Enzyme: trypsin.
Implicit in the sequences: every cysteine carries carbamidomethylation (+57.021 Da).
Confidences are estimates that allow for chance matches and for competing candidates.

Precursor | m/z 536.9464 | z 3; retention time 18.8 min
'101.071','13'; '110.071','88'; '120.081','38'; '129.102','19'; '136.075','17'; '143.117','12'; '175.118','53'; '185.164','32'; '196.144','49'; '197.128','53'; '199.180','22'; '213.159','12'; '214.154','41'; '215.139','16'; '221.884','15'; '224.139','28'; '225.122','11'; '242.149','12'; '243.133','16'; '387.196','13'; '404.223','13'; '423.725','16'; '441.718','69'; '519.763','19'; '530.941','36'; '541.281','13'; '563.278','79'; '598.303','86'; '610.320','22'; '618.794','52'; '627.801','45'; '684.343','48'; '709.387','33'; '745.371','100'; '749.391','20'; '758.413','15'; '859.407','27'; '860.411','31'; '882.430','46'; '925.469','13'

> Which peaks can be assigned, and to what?
175.118 = y1, 404.223 = y3, 541.281 = y4, 598.303 = y5, 745.371 = y6, 882.430 = y7, 441.718 = y7^2, 519.763 = y9^2, 563.278 = y10^2, 627.801 = y11^2, 684.343 = y12^2, 242.149 = b2, 387.196 = y3-NH3, 618.794 = y11-H2O^2, 224.139 = b2-H2O, 225.122 = b2-NH3, 610.320 = b6-H2O, 709.387 = b7-H2O, 423.725 = b8-H2O^2, 101.071 = a1, 214.154 = a2, 530.941 = prec-H2O^3, 215.139 = int. LE-CO, 243.133 = int. LE, 110.071 = H immonium, 120.081 = F immonium

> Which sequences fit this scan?
QLLESGVHFGHQTR - almost certain

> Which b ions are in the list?
b2.